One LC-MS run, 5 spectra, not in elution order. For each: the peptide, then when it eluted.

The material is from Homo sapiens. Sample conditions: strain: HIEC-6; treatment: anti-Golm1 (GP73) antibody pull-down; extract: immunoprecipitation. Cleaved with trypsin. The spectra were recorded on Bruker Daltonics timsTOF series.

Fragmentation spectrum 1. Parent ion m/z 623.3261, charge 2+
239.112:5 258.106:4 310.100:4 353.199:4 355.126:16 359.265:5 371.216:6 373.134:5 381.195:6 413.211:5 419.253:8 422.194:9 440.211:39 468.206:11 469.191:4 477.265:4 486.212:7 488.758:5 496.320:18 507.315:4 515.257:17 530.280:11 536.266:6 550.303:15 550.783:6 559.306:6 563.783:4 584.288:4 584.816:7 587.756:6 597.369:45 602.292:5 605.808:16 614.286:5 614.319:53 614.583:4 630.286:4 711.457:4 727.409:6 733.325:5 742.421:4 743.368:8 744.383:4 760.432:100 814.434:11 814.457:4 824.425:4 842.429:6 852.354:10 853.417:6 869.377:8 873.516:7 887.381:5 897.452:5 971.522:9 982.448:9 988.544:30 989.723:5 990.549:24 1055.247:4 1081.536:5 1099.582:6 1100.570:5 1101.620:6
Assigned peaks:
* 239.112 = internal-TH
* 258.106 = b2
* 355.126 = b3-H2O
* 359.265 = y3
* 373.134 = b3
* 468.206 = b4-H2O
* 469.191 = b4-NH3
* 486.212 = b4
* 496.320 = y4
* 515.257 = internal-IYTH
* 597.369 = y5
* 614.319 = prec-H2O^2
* 742.421 = y6-H2O
* 760.432 = y6
* 869.377 = b7-H2O
* 873.516 = y7
* 887.381 = b7
* 971.522 = y8-NH3
* 982.448 = b8-H2O
* 988.544 = y8
* 1081.536 = b9-H2O
* 1099.582 = y9-NH3
Candidate peptides: {"EQDIYTHLVK": "almost certain, 99%"}
RT: 17.1 min

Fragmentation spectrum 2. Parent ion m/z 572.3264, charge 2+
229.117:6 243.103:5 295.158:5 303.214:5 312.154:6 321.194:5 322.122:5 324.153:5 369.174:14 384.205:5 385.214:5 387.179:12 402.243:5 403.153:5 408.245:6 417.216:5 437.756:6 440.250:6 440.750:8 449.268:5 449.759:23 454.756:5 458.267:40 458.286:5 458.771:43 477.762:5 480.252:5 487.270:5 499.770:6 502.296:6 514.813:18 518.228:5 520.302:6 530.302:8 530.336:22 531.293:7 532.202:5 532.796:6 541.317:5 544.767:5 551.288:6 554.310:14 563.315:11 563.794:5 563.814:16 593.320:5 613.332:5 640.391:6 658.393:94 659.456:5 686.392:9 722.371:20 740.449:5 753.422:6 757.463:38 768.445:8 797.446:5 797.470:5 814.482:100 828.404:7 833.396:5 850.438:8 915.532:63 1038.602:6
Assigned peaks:
* 229.117 = b2
* 303.214 = y2
* 312.154 = b3-H2O
* 321.194 = y5-NH3^2
* 369.174 = b4-H2O
* 387.179 = b4
* 449.268 = y8-H2O^2
* 449.759 = y8-NH3^2
* 458.267 = y8^2
* 458.771 = y8^2 iso1
* 514.813 = y9^2
* 530.336 = y4
* 563.315 = prec-H2O^2
* 563.814 = prec-NH3^2
* 658.393 = y5
* 740.449 = y6-NH3
* 757.463 = y6
* 797.470 = y7-NH3
* 814.482 = y7
* 915.532 = y8
Candidate peptides: {"DLTGVQNLRK": "almost certain, 99%"}
RT: 14.7 min

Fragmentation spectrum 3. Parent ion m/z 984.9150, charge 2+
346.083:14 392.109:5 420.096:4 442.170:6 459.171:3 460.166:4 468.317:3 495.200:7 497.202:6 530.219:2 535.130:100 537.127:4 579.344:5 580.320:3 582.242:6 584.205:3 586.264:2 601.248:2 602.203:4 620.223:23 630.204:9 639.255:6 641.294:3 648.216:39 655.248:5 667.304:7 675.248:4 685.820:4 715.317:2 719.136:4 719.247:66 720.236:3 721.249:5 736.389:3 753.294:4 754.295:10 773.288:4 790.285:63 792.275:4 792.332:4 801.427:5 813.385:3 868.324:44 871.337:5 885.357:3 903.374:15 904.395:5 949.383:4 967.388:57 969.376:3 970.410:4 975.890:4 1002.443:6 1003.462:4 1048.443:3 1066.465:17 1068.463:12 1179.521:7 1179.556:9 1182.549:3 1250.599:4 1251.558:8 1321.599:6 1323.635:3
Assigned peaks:
* 346.083 = internal-DDD
* 392.109 = a3
* 459.171 = internal-DDDI
* 495.200 = y4
* 535.130 = b4
* 582.242 = y5
* 620.223 = a5
* 630.204 = b5-H2O
* 639.255 = y6
* 648.216 = b5
* 719.247 = b6
* 753.294 = y7
* 790.285 = b7
* 868.324 = y8
* 885.357 = b8-H2O
* 903.374 = b8
* 949.383 = y9-H2O
* 967.388 = y9
* 1002.443 = b9
* 1048.443 = y10-H2O
* 1066.465 = y10
* 1179.556 = y11
* 1250.599 = y12
* 1321.599 = y13
Candidate peptides: {"(+42.01)-M(+15.99)DDDIAALVVDNGSGMC(+57.02)K": "almost certain, 99%"}
RT: 27.4 min

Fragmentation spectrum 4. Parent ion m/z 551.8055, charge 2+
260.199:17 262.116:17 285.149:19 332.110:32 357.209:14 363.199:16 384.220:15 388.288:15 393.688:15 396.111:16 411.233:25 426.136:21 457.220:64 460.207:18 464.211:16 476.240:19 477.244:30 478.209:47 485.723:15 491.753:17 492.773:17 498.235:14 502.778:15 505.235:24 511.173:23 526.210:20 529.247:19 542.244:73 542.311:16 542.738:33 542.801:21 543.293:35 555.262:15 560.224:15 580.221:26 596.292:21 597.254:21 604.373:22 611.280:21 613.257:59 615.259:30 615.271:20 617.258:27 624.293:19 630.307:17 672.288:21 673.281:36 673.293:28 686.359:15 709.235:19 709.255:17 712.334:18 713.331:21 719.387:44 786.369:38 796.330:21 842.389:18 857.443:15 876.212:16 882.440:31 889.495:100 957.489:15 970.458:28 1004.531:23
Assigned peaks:
* 260.199 = y2
* 384.220 = b4
* 388.288 = y3
* 542.801 = prec-H2O^2
* 543.293 = prec-NH3^2
* 604.373 = y5
* 719.387 = y6
* 889.495 = y8
Candidate peptides: {"VNGLDESKIK": "highly likely, 95%"}
RT: 12.6 min

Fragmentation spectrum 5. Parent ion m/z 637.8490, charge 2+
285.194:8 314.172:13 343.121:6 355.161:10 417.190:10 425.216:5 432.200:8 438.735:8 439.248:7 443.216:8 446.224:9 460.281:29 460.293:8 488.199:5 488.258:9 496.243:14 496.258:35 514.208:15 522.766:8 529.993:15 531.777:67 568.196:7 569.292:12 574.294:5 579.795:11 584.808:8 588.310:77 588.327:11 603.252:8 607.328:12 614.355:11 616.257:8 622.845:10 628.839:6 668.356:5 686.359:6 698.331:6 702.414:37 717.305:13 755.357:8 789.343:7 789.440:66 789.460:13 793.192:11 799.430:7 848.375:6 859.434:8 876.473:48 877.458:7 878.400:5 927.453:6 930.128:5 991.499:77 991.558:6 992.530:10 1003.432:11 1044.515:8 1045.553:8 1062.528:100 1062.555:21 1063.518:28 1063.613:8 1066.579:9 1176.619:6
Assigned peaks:
* 438.735 = y8^2
* 460.293 = y4
* 496.258 = y9^2
* 522.766 = y10-H2O^2
* 531.777 = y10^2
* 579.795 = y11-NH3^2
* 588.310 = y11^2
* 628.839 = prec-H2O^2
* 668.356 = b7-H2O
* 686.359 = b7
* 702.414 = y6
* 789.440 = y7
* 859.434 = y8-NH3
* 876.473 = y8
* 991.499 = y9
* 1044.515 = y10-H2O
* 1062.555 = y10
Candidate peptides: {"VLADSSLEGQKK": "almost certain, 99%"}
RT: 11.7 min